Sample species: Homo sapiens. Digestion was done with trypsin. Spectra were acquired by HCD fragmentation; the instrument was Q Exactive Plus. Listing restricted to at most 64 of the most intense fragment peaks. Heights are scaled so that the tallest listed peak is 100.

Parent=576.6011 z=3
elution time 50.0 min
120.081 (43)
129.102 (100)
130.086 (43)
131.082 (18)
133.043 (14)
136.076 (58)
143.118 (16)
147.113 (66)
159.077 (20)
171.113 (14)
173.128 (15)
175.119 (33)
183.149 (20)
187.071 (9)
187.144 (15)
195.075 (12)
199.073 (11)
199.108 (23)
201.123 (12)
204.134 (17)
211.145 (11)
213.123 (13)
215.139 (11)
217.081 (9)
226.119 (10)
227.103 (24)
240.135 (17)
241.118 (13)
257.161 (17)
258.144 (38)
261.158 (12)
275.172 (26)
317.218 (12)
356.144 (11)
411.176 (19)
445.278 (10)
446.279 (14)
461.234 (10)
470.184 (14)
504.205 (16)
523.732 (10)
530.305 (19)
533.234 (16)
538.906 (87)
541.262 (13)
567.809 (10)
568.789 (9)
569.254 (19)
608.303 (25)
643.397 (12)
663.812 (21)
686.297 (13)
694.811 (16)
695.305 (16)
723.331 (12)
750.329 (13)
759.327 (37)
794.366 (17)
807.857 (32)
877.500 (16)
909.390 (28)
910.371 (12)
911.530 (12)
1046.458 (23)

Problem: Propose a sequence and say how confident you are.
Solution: LPEENVHDADFGEQK
Confidence: confident

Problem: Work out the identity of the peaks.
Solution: y1 = 147.11, y2 = 275.17, y4 = 461.23, y5 = 608.30, y6 = 723.33, y7 = 794.37, y8 = 909.39, y9 = 1046.46, y9++ = 523.73, y12++ = 694.81, y13++ = 759.33, y14++ = 807.86, y14+++ = 538.91, b2 = 211.15, y1-H2O = 129.10, y1-NH3 = 130.09, y2-H2O = 257.16, y2-NH3 = 258.14, y12-NH3++ = 686.30, y13-H2O++ = 750.33, a2 = 183.15, PEE internal = 356.14, PEENV internal = 569.25, imm(F) = 120.08